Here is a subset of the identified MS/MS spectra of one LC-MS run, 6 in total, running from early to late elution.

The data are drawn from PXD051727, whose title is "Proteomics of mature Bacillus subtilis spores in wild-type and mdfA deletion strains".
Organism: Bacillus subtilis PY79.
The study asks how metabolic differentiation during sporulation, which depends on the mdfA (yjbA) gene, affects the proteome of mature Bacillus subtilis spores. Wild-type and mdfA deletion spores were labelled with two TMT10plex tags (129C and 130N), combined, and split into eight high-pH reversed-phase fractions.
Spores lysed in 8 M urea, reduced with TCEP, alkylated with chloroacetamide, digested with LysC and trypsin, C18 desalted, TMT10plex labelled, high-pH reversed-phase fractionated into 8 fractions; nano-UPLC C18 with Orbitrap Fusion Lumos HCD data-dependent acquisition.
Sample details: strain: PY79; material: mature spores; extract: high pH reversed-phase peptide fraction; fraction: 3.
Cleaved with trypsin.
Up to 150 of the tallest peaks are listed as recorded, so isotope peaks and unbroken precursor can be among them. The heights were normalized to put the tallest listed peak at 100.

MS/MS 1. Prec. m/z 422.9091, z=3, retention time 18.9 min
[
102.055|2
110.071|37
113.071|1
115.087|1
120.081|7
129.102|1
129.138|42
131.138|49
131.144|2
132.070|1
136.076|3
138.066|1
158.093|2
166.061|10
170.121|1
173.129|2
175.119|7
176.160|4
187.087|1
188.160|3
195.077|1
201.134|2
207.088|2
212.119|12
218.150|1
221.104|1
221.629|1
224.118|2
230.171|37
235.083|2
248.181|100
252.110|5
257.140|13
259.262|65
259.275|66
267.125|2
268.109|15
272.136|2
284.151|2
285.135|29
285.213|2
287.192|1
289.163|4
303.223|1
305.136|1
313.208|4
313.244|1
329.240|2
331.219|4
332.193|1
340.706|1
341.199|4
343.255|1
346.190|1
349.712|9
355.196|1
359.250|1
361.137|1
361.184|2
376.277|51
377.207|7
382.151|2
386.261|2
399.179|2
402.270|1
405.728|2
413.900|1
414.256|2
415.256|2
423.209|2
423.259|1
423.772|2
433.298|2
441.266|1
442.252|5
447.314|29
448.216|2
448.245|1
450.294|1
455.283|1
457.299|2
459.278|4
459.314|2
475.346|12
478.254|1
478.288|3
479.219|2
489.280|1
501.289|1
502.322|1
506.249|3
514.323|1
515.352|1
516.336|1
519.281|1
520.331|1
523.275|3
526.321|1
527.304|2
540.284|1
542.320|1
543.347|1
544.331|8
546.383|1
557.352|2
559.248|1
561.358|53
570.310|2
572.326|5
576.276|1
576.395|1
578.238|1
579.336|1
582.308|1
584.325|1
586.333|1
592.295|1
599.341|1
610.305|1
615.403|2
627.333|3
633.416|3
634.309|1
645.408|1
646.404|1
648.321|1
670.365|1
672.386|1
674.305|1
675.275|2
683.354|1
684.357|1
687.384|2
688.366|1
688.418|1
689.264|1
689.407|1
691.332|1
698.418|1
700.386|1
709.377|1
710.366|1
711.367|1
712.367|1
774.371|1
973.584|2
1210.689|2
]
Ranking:
#1 (tmt)-M(ox)EQGTVK(tmt) (good)
Monoisotopic mass: 1265.7055 Da | From protein: Cold shock protein CspC (cspC, P39158) | Position in protein: 1-7 | Precursor neutral mass: 1265.705 Da
Annotated peaks: {"376.277": "y1", "475.346": "y2", "576.395": "y3", "633.416": "y4", "377.207": "b1", "506.249": "b2", "634.309": "b3", "691.332": "b4", "359.250": "y1-NH3", "615.403": "y4-H2O", "442.252": "b2-CH4SO", "570.310": "b3-CH4SO", "627.333": "b4-CH4SO", "674.305": "b4-NH3", "774.371": "b5-H2O", "478.254": "a2", "102.055": "immonium E", "230.171": "intact tag", "129.138": "reporter", "131.138": "reporter", "131.144": "reporter"}

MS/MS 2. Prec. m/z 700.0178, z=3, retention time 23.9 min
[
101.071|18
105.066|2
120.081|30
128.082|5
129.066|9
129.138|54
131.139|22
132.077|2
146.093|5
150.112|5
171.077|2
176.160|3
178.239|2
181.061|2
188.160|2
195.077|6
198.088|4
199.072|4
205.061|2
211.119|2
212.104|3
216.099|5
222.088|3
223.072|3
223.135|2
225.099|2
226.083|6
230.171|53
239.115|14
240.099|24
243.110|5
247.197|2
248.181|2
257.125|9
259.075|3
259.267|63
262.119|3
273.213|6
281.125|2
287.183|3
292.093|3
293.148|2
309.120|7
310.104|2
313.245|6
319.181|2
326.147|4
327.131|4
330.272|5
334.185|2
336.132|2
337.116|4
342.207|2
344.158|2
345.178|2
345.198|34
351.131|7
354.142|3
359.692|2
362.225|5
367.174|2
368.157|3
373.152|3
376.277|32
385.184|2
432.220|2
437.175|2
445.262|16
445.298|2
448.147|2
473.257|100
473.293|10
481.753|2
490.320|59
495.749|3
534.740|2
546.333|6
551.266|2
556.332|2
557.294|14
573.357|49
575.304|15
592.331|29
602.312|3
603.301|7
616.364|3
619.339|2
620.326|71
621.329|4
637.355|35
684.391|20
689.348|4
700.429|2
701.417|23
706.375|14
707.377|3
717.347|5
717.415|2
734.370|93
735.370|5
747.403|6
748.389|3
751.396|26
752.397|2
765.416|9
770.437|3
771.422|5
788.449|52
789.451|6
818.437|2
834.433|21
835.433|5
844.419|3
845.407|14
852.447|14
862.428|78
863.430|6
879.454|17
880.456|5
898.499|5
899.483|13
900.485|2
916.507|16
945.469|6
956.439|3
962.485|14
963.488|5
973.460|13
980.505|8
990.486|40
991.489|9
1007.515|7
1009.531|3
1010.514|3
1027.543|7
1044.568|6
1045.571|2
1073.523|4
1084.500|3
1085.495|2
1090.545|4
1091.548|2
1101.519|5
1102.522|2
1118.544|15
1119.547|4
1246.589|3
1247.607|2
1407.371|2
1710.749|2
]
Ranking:
#1 (tmt)-DQFNQQQQSQM(ox)NK(tmt) (firm)
Monoisotopic mass: 2097.0315 Da | From protein: Spore coat protein F-like protein YhcQ (yhcQ, P54601) | Position in protein: 2-14 | Precursor neutral mass: 2097.032 Da
Annotated peaks: {"376.277": "y1", "490.320": "y2", "637.355": "y3", "319.181": "y3 2+", "765.416": "y4", "852.447": "y5", "980.505": "y6", "345.198": "b1", "473.257": "b2", "620.326": "b3", "734.370": "b4", "862.428": "b5", "990.486": "b6", "1118.544": "b7", "473.293": "y2-NH3", "573.357": "y3-CH4SO", "287.183": "y3-CH4SO 2+", "701.417": "y4-CH4SO", "747.403": "y4-H2O", "748.389": "y4-NH3", "788.449": "y5-CH4SO", "834.433": "y5-H2O", "916.507": "y6-CH4SO", "481.753": "y6-H2O 2+", "1044.568": "y7-CH4SO", "1090.545": "y7-H2O", "602.312": "b3-H2O", "603.301": "b3-NH3", "717.347": "b4-NH3", "844.419": "b5-H2O", "845.407": "b5-NH3", "973.460": "b6-NH3", "1101.519": "b7-NH3", "445.262": "a2", "592.331": "a3", "706.375": "a4", "198.088": "internal QS-H2O", "216.099": "internal QS", "243.110": "internal NQ", "257.125": "internal QQ", "262.119": "internal FN", "326.147": "internal QQS-H2O", "344.158": "internal QQS", "385.184": "internal QQQ", "101.071": "immonium Q", "120.081": "immonium F", "230.171": "intact tag", "129.138": "reporter", "131.139": "reporter", "621.329": "b3 isotope", "707.377": "a4 isotope", "735.370": "b4 isotope", "789.451": "y5-CH4SO isotope", "835.433": "y5-H2O isotope", "863.430": "b5 isotope", "991.489": "b6 isotope", "1045.571": "y7-CH4SO isotope", "1091.548": "y7-H2O isotope", "1102.522": "b7-NH3 isotope", "1119.547": "b7 isotope"}

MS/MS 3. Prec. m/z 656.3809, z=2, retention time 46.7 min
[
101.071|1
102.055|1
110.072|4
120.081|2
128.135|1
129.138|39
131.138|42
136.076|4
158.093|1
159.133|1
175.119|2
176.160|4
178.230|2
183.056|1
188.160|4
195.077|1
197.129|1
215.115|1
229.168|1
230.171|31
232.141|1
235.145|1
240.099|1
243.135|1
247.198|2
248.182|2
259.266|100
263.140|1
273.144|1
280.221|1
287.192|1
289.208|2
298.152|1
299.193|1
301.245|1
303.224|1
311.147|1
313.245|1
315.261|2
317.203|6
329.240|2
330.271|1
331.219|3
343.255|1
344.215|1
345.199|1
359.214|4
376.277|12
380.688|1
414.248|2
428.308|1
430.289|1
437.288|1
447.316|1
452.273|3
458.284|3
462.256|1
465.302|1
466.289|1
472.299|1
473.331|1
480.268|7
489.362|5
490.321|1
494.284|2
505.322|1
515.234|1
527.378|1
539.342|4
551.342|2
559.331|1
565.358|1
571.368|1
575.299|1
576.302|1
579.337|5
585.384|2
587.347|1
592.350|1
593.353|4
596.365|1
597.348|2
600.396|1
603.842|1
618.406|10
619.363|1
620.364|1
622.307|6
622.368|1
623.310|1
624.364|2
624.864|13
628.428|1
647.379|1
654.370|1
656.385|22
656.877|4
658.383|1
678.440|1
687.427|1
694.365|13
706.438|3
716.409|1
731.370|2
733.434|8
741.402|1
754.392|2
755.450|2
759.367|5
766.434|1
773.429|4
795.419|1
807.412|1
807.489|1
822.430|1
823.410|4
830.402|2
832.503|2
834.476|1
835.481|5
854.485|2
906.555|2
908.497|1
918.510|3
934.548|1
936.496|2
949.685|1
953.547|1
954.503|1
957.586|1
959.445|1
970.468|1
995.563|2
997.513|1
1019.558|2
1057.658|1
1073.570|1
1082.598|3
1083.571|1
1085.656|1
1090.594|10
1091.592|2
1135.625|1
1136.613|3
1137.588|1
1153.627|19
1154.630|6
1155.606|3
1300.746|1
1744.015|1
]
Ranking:
#1 (tmt)-EVLSDYK(tmt) (good)
Monoisotopic mass: 1310.7488 Da | From protein: Ribosomal RNA small subunit methyltransferase H (rsmH, Q07876) | Position in protein: 63-69 | Precursor neutral mass: 1310.747 Da
Annotated peaks: {"376.277": "y1", "539.342": "y2", "654.370": "y3", "741.402": "y4", "854.485": "y5", "953.547": "y6", "359.214": "b1", "458.284": "b2", "571.368": "b3", "773.429": "b5", "936.496": "b6", "331.219": "a1", "430.289": "a2", "908.497": "a6", "647.379": "p-H2O 2+", "102.055": "immonium E", "136.076": "immonium Y", "230.171": "intact tag", "128.135": "reporter", "129.138": "reporter", "131.138": "reporter"}
Probable co-eluting peptide: (tmt)-LSEPVYYGR (2+), giving y1 175.119, y2 232.141, b3 559.331, b4 656.385, y6 754.392, b5 755.450, y8 970.468

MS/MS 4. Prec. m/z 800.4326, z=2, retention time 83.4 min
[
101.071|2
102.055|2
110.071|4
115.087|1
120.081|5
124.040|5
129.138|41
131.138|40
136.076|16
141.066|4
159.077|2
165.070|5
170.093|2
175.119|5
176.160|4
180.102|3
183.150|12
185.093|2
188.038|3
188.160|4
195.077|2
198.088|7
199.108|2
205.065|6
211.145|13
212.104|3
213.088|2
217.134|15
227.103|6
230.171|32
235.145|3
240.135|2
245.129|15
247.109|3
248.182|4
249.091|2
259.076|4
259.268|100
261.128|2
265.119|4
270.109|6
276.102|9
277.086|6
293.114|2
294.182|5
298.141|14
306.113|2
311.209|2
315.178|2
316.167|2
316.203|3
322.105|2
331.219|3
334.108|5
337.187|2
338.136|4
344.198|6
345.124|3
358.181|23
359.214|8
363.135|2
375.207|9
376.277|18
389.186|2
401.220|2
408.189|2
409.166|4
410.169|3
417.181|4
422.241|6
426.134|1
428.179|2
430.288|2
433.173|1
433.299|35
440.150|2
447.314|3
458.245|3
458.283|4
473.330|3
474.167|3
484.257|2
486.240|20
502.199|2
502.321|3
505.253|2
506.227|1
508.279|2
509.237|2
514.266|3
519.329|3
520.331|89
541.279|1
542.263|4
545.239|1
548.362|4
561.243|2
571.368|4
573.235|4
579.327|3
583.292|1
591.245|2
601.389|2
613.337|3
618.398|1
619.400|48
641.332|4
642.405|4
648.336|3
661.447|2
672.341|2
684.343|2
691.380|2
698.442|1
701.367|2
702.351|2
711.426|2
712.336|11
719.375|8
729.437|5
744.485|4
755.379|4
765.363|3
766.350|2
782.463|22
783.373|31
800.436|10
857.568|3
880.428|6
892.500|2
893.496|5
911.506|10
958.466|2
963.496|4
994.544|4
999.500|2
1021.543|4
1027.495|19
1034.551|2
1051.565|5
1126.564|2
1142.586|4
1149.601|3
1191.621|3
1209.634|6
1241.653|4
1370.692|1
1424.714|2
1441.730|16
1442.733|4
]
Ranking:
#1 (tmt)-EVLASYEQYLR (good)
Monoisotopic mass: 1598.8507 Da | From protein: Uncharacterized protein YpoC (ypoC, P39789) | Position in protein: 6-16 | Precursor neutral mass: 1598.851 Da
Annotated peaks: {"175.119": "y1", "579.327": "y4", "958.466": "y7", "1142.586": "y9", "1241.653": "y10", "359.214": "b1", "458.283": "b2", "571.368": "b3", "642.405": "b4", "729.437": "b5", "892.500": "b6", "1021.543": "b7", "1149.601": "b8", "711.426": "b5-H2O", "331.219": "a1", "430.288": "a2", "800.436": "p 2+", "101.071": "immonium Q", "102.055": "immonium E", "136.076": "immonium Y", "230.171": "intact tag", "129.138": "reporter", "131.138": "reporter"}

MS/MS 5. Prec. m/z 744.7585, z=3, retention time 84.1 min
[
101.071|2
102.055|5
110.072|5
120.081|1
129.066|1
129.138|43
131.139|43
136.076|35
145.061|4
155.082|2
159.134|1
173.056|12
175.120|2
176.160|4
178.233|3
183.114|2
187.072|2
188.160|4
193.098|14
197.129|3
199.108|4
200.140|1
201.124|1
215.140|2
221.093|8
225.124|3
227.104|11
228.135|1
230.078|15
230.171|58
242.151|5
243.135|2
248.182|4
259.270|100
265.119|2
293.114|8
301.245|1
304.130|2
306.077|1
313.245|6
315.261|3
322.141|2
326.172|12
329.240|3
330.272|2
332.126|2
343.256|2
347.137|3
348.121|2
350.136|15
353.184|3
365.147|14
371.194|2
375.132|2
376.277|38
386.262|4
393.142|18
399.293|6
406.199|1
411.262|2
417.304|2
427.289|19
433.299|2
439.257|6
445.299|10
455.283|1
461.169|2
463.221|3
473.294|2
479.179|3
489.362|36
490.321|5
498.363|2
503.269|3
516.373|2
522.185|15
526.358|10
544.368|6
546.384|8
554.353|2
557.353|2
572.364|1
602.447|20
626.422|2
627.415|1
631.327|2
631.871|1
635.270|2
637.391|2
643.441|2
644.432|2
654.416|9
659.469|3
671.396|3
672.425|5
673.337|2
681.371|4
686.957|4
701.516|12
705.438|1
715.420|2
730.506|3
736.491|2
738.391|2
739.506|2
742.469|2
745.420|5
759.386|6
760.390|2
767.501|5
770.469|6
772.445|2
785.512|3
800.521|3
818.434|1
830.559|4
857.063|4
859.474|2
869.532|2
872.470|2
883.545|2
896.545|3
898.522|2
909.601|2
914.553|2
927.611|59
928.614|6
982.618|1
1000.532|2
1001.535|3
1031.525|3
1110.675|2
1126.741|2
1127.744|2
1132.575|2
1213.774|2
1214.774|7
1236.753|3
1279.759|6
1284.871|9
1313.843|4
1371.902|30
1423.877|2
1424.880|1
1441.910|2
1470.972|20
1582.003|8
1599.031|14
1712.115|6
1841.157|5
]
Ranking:
#1 (tmt)-VLDSAGSGDTEQIALGIK(tmt) (good)
Monoisotopic mass: 2231.2415 Da | From protein: Cell wall-associated protease (wprA, P54423) | Position in protein: 529-546 | Precursor neutral mass: 2231.254 Da
Annotated peaks: {"376.277": "y1", "489.362": "y2", "546.384": "y3", "659.469": "y4", "730.506": "y5", "329.240": "b1", "557.353": "b3", "715.420": "b5", "772.445": "b6", "859.474": "b7", "1031.525": "b9", "1132.575": "b10", "301.245": "a1", "101.071": "immonium Q", "102.055": "immonium E", "230.171": "intact tag", "129.138": "reporter", "131.139": "reporter"}

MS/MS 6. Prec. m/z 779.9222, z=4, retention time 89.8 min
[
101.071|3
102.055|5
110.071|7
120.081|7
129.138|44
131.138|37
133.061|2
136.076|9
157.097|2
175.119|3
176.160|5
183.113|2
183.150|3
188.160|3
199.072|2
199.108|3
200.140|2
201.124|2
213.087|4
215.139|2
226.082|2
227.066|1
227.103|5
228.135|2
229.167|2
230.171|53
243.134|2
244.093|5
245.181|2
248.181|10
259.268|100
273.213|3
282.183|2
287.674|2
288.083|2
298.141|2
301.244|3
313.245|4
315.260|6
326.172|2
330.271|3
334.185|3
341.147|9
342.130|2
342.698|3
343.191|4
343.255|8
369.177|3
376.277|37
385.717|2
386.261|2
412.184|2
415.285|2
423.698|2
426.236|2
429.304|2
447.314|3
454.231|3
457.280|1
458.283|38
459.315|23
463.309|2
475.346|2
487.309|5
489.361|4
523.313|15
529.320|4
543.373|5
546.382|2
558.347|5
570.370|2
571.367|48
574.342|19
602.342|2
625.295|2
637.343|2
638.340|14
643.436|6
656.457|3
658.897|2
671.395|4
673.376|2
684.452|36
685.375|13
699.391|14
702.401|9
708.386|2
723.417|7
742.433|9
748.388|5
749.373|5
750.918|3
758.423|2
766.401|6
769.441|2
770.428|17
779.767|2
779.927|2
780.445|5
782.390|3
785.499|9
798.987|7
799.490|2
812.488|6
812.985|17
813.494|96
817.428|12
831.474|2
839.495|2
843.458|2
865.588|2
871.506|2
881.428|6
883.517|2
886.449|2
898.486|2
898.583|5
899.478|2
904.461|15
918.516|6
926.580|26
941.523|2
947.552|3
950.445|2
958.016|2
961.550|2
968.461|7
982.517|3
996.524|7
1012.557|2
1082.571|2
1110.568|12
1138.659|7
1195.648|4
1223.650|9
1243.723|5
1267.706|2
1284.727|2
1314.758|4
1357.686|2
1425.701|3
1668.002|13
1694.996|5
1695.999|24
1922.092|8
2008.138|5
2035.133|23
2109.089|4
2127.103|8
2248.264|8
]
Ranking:
#1 (tmt)-IDIIELPDEK(tmt)APENLSDQDM(ox)K(tmt) (firm)
Monoisotopic mass: 3115.6567 Da | From protein: Ribosomal RNA large subunit methyltransferase H (rlmH, Q45601) | Position in protein: 33-53 | Precursor neutral mass: 3115.660 Da
Annotated peaks: {"376.277": "y1", "523.313": "y2", "638.340": "y3", "766.401": "y4", "881.428": "y5", "968.461": "y6", "343.255": "b1", "458.283": "b2", "571.367": "b3", "684.452": "b4", "813.494": "b5", "926.580": "b6", "1138.659": "b8", "1267.706": "b9", "812.985": "b10 2+", "1695.999": "b11", "1922.092": "b13", "961.550": "b13 2+", "459.315": "y2-CH4SO", "574.342": "y3-CH4SO", "702.401": "y4-CH4SO", "748.388": "y4-H2O", "749.373": "y4-NH3", "817.428": "y5-CH4SO", "904.461": "y6-CH4SO", "950.445": "y6-H2O", "1357.686": "y10-CH4SO", "2127.103": "y15-CH4SO", "839.495": "b11-H2O 2+", "315.260": "a1", "543.373": "a3", "656.457": "a4", "785.499": "a5", "898.583": "a6", "1668.002": "a11", "779.927": "p 4+", "183.113": "internal LS-H2O", "199.108": "internal PE-CO", "200.140": "internal NL-CO", "201.124": "internal LS", "213.087": "internal PD", "215.139": "internal IE-CO", "226.082": "internal EN-H2O", "227.103": "internal PE", "228.135": "internal NL", "243.134": "internal IE", "244.093": "internal EN", "298.141": "internal APE", "326.172": "internal LPD", "341.147": "internal PEN", "342.130": "internal PDE", "412.184": "internal APEN", "429.304": "internal K(tmt)A", "454.231": "internal PENL", "487.309": "internal EK(tmt)", "558.347": "internal EK(tmt)A", "673.376": "internal DEK(tmt)A", "699.391": "internal PDEK(tmt)", "770.428": "internal PDEK(tmt)A", "101.071": "immonium Q", "102.055": "immonium E", "230.171": "intact tag", "129.138": "reporter", "131.138": "reporter"}